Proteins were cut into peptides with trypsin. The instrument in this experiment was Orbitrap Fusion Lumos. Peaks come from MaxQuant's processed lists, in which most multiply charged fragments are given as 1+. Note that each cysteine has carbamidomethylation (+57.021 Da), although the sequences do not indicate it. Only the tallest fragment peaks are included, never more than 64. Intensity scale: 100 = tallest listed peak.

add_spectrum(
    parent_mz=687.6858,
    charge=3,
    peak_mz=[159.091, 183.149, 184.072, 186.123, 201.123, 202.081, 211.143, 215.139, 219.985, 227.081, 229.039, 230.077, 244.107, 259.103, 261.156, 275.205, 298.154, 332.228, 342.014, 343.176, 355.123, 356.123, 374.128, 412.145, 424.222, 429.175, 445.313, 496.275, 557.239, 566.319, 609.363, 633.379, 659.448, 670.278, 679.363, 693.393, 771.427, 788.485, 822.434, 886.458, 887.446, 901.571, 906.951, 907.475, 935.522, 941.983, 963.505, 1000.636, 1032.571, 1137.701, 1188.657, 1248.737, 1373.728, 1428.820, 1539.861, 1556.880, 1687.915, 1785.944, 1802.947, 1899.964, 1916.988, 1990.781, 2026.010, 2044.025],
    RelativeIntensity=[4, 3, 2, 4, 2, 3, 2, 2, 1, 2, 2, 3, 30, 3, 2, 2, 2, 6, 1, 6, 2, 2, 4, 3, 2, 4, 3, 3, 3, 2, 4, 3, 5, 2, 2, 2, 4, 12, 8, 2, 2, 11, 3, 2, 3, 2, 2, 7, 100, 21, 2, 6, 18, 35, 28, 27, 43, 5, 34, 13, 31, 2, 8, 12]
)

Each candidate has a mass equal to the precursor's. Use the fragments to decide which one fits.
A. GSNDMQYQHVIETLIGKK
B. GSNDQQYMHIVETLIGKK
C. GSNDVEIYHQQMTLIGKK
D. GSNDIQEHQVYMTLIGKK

Candidate A.

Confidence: secure, 99%
Fragment ions: y14 at 1687.92, y12 at 1428.82, y15 at 1802.95, y16 at 1916.99, y13-NH3 at 1539.86, y13 at 1556.88, y10 at 1137.70, y16-NH3 at 1899.96, y7 at 788.49, y8 at 901.57, y9 at 1000.64, y11-NH3 at 1248.74, y3 at 332.23, y6 at 659.45, b4 at 374.13, internal-GK at 186.12, internal-ND at 230.08, b3 at 259.10, y4 at 445.31, y11^2+ at 633.38, internal-SN at 202.08, b4-H2O at 356.12, internal-SN-H2O at 184.07, y2 at 275.21, internal-TL at 215.14